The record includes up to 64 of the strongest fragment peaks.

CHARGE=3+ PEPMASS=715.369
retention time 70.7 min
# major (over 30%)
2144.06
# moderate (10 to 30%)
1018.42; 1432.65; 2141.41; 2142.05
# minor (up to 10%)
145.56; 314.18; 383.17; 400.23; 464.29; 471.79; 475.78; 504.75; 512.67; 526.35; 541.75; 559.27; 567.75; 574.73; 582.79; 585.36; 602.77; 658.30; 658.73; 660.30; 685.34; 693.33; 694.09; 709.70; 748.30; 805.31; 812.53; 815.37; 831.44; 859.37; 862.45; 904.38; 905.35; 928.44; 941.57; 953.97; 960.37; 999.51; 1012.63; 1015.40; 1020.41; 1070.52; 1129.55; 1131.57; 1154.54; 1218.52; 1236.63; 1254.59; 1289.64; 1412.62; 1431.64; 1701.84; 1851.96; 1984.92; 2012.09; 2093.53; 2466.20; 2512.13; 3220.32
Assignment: (ac)-SREM(ox)QDVDLAEVKPLVEK (90%)
Mods: acetylation on the N-terminus and oxidation on M4
Chemical formula: C91H154N24O33S
Bond coverage: 7 of 17
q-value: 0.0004
Protein match: Protein NDRG1 (NDRG1, Q92597)
Protein positions: 2-19
Residues the ladder does not order: S1-D6, D8-A10, P14-E17
Ion assignments:
585.36 y5
709.70 precursor-NH3+++
805.31 b6
812.53 y7
904.38 b7
941.57 y8
999.51 b17++
1431.64 b12

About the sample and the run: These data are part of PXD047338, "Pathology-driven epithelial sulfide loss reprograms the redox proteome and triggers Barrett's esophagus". The biological material was derived from Homo sapiens. Conditions of this sample: material: esophageal biopsy. Digestion of the proteins employed trypsin. MS instrument: timsTOF Pro 2.